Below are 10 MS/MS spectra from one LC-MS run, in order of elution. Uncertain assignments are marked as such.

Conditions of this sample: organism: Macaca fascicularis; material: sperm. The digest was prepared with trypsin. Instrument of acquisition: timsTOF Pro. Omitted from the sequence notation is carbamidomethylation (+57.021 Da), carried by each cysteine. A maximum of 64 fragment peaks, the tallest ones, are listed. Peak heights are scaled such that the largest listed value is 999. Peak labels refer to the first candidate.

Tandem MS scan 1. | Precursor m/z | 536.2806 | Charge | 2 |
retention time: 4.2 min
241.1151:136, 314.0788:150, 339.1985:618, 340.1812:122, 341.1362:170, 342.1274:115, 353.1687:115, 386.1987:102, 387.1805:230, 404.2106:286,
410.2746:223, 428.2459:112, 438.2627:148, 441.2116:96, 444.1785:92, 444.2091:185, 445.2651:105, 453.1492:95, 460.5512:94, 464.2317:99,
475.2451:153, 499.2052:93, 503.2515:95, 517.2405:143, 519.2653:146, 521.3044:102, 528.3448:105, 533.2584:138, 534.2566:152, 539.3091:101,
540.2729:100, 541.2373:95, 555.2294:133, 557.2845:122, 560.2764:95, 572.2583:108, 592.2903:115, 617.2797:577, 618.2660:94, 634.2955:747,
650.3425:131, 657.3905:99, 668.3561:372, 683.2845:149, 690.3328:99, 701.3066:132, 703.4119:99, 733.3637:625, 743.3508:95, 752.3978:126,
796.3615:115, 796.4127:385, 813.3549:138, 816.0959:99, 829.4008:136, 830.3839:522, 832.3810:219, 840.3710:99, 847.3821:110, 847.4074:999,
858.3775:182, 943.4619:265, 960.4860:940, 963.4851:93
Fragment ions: no assignments
Best match: no confident match

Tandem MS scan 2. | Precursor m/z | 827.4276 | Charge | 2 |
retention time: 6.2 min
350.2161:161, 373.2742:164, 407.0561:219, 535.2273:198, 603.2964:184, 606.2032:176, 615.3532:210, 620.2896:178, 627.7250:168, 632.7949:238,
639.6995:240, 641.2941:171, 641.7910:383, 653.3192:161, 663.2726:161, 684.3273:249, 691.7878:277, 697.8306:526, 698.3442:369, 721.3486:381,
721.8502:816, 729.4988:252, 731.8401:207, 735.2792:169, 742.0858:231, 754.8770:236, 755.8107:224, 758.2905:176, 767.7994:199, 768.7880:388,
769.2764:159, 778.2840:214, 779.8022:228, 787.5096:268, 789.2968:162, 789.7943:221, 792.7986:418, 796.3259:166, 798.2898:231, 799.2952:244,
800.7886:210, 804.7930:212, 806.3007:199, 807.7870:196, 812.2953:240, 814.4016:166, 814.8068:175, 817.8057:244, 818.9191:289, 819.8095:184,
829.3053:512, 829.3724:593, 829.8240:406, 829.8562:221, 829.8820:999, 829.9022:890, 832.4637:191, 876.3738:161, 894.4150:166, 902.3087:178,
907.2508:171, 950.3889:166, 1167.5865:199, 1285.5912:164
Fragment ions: no assignments
Best match: unknown

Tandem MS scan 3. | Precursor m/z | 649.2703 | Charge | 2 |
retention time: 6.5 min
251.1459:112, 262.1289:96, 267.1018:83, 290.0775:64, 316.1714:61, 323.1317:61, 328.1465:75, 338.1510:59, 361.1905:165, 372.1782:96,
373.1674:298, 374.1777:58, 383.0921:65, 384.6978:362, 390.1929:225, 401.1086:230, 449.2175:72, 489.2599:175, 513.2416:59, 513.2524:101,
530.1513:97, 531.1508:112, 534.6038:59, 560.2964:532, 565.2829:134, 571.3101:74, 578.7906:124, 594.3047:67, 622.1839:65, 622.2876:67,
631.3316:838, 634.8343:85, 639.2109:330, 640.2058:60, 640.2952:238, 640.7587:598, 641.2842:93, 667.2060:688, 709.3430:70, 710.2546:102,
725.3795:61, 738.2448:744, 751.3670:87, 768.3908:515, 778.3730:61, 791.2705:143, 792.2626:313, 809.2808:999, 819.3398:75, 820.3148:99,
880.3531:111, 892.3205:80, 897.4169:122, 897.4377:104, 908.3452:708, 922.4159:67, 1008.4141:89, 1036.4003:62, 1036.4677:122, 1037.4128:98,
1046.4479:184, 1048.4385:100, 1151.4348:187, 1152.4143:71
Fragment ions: 390.19 is y(3) +QDK; 489.26 is y(4) +V; 560.30 is y(5) +A; 631.33 is y(6) +A; 316.17 is y(6)^2; 768.39 is y(7) +H; 384.70 is y(7)^2; 897.44 is y(8) +E; 449.22 is y(8)^2; 290.08 is b(2) +CE; 401.11 is b(3) +Q[-17.0265]; 530.15 is b(4) +E; 667.21 is b(5) +H; 738.24 is b(6) +A; 809.28 is b(7) +A; 908.35 is b(8) +V; 1036.40 is b(9) +Q; 1151.43 is b(10) +D; 372.18 is y(3)-18; 373.17 is y(3)-17; 751.37 is y(7)-17; 383.09 is b(3)-18; 791.27 is b(7)-18; 792.26 is b(7)-17; 639.21 is a(5); 880.35 is a(8); 1008.41 is a(9); 640.76 is prec-17^2
Best match: CEQ[-17.0265]EHAAVQDK
Estimated probability: 75%

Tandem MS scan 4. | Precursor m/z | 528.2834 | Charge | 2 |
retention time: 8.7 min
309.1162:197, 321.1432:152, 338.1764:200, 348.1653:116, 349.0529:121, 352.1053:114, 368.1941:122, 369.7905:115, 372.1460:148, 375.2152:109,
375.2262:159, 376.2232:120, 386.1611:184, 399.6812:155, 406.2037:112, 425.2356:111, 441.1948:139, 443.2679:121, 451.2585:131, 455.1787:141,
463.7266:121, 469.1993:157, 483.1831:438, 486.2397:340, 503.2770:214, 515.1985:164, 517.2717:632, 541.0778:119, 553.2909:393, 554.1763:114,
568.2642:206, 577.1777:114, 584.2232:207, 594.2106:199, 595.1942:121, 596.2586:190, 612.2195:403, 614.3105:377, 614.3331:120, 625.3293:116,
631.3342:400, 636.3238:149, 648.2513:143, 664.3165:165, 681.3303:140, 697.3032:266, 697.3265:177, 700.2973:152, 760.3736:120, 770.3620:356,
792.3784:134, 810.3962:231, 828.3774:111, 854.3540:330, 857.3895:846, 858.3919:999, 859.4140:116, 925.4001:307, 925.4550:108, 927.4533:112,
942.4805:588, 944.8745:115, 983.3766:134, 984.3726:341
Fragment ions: 375.22 is y(3) +EVK; 503.28 is y(4) +Q; 631.33 is y(5) +Q; 760.37 is y(6) +E; 942.48 is y(8) +LS[-18.0106]; 425.24 is b(4); 553.29 is b(5) +Q; 810.40 is b(7) +QE; 614.31 is y(5)-17; 925.46 is y(8)-17; 664.32 is b(6)-17; 792.38 is b(7)-18; 386.16 is int. EQQ
Best match: LLS[-18.0106]EQQEVK
Estimated probability: 85%
Theoretical neutral mass: 1054.5659 Da

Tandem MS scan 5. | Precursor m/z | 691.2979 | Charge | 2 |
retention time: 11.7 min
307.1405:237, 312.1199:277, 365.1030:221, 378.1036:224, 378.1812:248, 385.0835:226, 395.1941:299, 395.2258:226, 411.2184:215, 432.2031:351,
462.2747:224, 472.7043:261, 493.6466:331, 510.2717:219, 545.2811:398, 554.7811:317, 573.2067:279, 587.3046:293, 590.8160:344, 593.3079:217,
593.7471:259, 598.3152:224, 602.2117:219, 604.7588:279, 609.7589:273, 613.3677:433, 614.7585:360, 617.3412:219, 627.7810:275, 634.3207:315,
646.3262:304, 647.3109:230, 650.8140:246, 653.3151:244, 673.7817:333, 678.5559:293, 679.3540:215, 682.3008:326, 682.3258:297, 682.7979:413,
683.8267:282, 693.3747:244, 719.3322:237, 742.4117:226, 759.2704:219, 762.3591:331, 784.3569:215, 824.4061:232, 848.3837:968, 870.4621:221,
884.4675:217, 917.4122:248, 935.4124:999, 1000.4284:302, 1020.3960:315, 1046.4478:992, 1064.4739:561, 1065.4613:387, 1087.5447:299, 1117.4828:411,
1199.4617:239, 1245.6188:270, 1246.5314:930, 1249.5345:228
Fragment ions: 545.28 is y(4); 646.33 is y(5) +T; 848.38 is y(7) +SD; 935.41 is y(8) +S; 1046.45 is y(9) +E[-18.0106]; 1117.48 is y(10) +A; 917.41 is y(8)-18; 682.30 is prec-18^2; 682.80 is prec-18^2 13C
Best match: YTAE[-18.0106]SSDTLCPR
Estimated probability: 75%
Close rivals: YT[-18.0106]AESSDTLCPR (confidence 5%)

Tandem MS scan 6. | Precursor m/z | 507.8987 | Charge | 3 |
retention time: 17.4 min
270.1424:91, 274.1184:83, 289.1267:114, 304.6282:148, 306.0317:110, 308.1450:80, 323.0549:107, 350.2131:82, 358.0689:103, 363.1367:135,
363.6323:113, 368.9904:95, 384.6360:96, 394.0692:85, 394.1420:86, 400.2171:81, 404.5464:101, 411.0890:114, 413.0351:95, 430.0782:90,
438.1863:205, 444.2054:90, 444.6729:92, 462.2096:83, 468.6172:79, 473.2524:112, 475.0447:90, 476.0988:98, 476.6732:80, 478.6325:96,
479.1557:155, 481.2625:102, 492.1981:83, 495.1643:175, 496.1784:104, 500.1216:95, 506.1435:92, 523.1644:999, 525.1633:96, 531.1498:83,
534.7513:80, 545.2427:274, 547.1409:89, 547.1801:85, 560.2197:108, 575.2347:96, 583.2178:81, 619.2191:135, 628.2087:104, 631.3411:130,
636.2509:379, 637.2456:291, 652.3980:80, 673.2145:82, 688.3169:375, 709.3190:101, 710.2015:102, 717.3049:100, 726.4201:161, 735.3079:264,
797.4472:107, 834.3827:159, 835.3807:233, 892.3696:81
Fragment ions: 575.23 is y(4); 688.32 is y(5) +L; 363.14 is b(3) +[-18.0106]-ENH; 523.16 is b(4) +C; 636.25 is b(5) +L; 735.31 is b(6) +V; 834.38 is b(7) +V; 289.13 is y(2)-18; 506.14 is b(4)-17; 619.22 is b(5)-17; 717.30 is b(6)-18; 350.21 is int. VLH
Best match: [-18.0106]-ENHCLVVLHMCK
Estimated probability: 40%

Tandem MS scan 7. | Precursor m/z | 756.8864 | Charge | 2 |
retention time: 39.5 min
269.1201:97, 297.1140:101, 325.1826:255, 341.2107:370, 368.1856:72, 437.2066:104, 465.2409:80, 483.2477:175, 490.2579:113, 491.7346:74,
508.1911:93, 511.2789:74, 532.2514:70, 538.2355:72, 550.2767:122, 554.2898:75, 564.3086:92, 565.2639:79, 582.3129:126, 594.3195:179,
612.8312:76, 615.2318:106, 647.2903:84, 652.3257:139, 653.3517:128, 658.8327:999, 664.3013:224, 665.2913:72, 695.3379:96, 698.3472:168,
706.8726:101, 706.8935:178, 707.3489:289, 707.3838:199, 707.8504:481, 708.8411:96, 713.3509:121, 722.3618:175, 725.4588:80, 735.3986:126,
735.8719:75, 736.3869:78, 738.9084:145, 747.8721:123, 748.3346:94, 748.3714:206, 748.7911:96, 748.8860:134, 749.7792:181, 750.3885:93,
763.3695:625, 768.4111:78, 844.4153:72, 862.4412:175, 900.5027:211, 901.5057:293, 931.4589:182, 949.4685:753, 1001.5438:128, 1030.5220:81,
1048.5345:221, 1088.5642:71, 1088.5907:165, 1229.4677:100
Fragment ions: 664.30 is y(5); 763.37 is y(6) +V; 862.44 is y(7) +V; 949.47 is y(8) +S; 1048.53 is y(9) +V; 658.83 is y(12)^2 +T[-18.0106]AN; 707.35 is y(13)^2 +P; 465.24 is b(5); 564.31 is b(6) +V; 532.25 is y(4)-17; 931.46 is y(8)-18; 1030.52 is y(9)-18; 698.35 is y(13)-18^2; 748.37 is prec-17^2; 269.12 is int. T[-18.0106]AN; 707.85 is y(13)^2 13C
Best match: VPT[-18.0106]ANVSVVDLTCR
Estimated probability: 85%
Theoretical neutral mass: 1511.7766 Da

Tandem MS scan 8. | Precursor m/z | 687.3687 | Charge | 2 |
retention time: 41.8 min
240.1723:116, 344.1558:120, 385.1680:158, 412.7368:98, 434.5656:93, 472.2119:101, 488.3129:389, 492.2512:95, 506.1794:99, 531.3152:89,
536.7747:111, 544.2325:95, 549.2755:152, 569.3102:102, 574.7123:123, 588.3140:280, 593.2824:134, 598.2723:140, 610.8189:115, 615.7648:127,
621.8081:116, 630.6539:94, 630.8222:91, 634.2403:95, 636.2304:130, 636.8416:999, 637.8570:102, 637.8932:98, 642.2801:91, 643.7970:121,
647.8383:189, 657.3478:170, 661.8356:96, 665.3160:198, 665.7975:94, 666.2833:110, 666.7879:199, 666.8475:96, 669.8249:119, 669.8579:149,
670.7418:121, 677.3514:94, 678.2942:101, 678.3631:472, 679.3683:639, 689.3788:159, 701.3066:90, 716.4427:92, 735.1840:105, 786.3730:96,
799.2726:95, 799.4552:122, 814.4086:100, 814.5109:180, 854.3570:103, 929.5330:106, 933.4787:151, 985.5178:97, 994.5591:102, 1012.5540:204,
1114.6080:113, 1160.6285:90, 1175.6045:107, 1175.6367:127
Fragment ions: 488.31 is y(4); 814.51 is y(7) +VNI; 929.53 is y(8) +D; 1012.55 is y(9) +T[-18.0106]; 1175.64 is y(10) +Y; 588.31 is y(10)^2; 636.84 is y(11)^2 +P; 985.52 is b(9); 994.56 is y(9)-18; 344.16 is b(3)-18; 678.36 is prec-18^2
Best match: TPYT[-18.0106]DVNIVTIR
Estimated probability: 40%

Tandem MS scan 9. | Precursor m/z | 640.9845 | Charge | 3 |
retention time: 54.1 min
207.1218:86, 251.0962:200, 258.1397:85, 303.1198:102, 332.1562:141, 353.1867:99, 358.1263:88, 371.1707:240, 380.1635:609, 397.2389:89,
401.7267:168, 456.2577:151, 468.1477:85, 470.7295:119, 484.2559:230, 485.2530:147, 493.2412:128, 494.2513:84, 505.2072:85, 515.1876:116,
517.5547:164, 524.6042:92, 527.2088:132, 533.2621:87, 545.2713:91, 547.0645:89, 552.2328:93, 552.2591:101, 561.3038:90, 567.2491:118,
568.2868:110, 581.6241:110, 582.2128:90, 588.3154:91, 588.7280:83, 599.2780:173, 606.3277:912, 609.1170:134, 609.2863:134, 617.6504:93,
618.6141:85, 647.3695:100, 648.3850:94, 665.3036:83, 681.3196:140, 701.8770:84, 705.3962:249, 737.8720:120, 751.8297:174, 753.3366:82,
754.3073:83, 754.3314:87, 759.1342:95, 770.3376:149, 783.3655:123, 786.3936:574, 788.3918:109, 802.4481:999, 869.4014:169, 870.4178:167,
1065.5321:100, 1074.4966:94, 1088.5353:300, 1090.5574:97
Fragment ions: 380.16 is y(3) +SHH; 493.24 is y(4) +L; 606.33 is y(5) +L; 705.40 is y(6) +V; 802.45 is y(7) +P; 401.73 is y(7)^2; 1088.54 is y(10) +DGN; 737.87 is y(13)^2 +LCI; 786.39 is y(14)^2 +P; 251.10 is b(2) +YS; 588.32 is y(5)-18; 332.16 is b(3)-18; 371.17 is int. PLC; 397.24 is int. SVPL; 484.26 is int. PLCI; 599.28 is int. PLCID
Best match: YSVPLCIDGNPVLLSHH
Estimated probability: 90%
Theoretical neutral mass: 1919.9564 Da

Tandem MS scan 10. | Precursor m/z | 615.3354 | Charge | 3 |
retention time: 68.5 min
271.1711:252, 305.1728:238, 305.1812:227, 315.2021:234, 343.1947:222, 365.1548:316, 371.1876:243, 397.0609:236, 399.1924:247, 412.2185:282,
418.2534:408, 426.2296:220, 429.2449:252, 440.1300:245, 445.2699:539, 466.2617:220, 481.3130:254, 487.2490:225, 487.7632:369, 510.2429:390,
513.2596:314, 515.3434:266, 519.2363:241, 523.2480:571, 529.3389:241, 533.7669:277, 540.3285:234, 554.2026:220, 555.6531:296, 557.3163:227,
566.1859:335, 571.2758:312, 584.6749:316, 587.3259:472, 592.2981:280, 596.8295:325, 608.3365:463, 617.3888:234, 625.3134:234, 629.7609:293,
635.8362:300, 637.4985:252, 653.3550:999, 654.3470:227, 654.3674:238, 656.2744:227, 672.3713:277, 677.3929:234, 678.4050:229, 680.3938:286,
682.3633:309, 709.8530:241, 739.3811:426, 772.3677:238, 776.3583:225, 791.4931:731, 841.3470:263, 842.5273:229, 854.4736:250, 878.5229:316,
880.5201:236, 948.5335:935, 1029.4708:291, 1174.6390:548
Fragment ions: 305.18 is y(3) +ASK; 418.25 is y(4) +I; 678.41 is y(6) +FI; 791.49 is y(7) +L; 878.52 is y(8) +S; 587.33 is y(11)^2 +PES[-18.0106]; 557.32 is b(5); 635.84 is y(12)-17^2; 426.23 is b(4)-18; 653.36 is b(6)-18; 654.35 is b(6)-17
Best match: TLTQLNPES[-18.0106]SLFIIASK
Estimated probability: 20%
Close rivals: TLTQLNPE[-18.0106]SSLFIIASK (confidence 15%)